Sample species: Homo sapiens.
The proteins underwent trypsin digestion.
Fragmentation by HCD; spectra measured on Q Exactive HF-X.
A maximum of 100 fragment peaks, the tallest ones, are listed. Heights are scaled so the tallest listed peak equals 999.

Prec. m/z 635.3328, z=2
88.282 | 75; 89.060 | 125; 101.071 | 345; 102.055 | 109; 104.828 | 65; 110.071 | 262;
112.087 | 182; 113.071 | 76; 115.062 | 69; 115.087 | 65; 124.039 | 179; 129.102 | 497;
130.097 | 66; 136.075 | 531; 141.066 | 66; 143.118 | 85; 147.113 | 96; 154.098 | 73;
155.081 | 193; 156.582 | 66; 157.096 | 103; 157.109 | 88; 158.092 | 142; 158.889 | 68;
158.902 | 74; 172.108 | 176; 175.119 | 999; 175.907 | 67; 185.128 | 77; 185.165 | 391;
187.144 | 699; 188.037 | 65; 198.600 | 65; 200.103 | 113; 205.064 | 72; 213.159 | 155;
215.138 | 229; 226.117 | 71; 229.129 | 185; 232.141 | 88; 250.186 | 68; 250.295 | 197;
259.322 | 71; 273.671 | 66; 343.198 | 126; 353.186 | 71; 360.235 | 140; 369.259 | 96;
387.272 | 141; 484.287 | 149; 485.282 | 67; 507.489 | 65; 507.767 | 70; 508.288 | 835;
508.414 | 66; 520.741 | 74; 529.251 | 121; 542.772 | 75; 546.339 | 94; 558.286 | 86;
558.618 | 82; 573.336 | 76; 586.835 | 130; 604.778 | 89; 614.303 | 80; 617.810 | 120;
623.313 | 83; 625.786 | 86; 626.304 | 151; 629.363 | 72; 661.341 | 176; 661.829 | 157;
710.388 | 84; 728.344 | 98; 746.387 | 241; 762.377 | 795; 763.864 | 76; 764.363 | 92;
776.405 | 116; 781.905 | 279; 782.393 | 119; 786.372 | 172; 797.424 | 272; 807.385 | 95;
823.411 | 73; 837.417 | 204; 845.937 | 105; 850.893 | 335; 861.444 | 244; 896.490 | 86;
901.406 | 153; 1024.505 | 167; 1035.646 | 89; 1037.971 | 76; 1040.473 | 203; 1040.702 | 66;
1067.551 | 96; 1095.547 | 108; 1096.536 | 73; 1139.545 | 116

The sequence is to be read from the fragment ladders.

Precursor m/z = 635.3328, charge = 2+, neutral mass = 1268.651 Da.

Reading from the C-terminal end, the y series starts at water plus a proton (19.018):
y1 175.119: +156.101 = R
y? 508.288: +333.169 = an unresolved gap
y? 623.313: +115.025 = D
y? 786.372: +163.059 = Y
y? 901.406: +115.034 = D
Gap from the last y ion to MH+: 368.25 = an unresolved gap

The b series goes from the N-terminus, and its starting value is a proton (1.007):
b2 213.159: +212.152 = possibly L/I + V
b3 369.259: +156.100 = R
b4 484.287: +115.028 = D
b6 762.377: +278.090 = possibly D + Y, or F + M, or M + M(+15.99)
b7 861.444: +99.067 = V
b8 1024.505: +163.061 = Y
b9 1095.547: +71.042 = A
Whole peptide (MH+, less water) minus the last b ion: 156.10 = R

These steps get as far as <212.152>RDYDVYAR, leaving the gaps open.

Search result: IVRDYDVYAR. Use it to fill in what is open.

Gap 212.152 -> IV (212.152)
Its calculated mass is 1268.651 Da, and the precursor gives 1268.651.

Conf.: confident
Peak assignments:
175.119 → y1
508.288 → y4
623.313 → y5
786.372 → y6
901.406 → y7
529.251 → y8^2
213.159 → b2
369.259 → b3
484.287 → b4
762.377 → b6
861.444 → b7
1024.505 → b8
1095.547 → b9
157.109 → y1-18
158.092 → y1-17
229.129 → y2-17
1040.473 → y8-17
520.741 → y8-17^2
1139.545 → y9-17
185.165 → a2
1067.551 → a9
112.087 → Imm-R-17
136.075 → Imm-Y
Probably mixed in: TLQAGLSSNHVSHGEVLR [z=3] - b2 215.138, b3 343.198, y3 387.272, y5 573.336, y6 710.388, y7 797.424, y8 896.490